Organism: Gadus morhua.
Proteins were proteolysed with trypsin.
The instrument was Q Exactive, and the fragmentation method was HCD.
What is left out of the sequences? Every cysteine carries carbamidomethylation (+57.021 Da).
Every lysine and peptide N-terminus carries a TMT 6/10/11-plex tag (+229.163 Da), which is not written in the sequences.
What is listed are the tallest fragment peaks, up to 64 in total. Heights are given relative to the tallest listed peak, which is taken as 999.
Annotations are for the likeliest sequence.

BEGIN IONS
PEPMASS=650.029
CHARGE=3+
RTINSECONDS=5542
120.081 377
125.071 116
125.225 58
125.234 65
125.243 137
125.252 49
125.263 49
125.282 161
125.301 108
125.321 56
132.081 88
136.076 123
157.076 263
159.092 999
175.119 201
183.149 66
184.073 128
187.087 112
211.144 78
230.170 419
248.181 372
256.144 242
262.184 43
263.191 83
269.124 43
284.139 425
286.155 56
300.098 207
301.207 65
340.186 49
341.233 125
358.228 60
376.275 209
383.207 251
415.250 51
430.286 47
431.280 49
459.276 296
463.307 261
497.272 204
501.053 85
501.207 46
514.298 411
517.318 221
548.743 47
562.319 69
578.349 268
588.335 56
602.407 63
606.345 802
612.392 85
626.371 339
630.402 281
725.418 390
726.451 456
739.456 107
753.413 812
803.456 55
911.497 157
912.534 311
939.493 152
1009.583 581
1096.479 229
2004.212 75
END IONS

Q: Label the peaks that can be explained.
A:
mz,ion
175.119,y1 +R
514.298,y4 +PLE
726.451,y6 +VI
912.534,y7 +W
1009.583,y8 +P
301.207,b1 +A
358.228,b2 +G
459.276,b3 +T
606.345,b4 +F
753.413,b5 +F
939.493,b6 +W
497.272,y4-NH3
588.335,b4-H2O
431.280,a3
578.349,a4
725.418,a5
911.497,a6
183.149,internal IP-CO
211.144,internal IP
256.144,internal WP-CO
284.139,internal WP
286.155,internal WV
340.186,internal PLE
383.207,internal PWV
120.081,imm. F
159.092,imm. W
230.170,cleaved tag

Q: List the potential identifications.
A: AGTFFWPWVIPLER (firm, 99%)

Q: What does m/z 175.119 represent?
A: The ion y1 gives the peak at m/z 175.119; it corresponds to the last residue (R), charge 1+.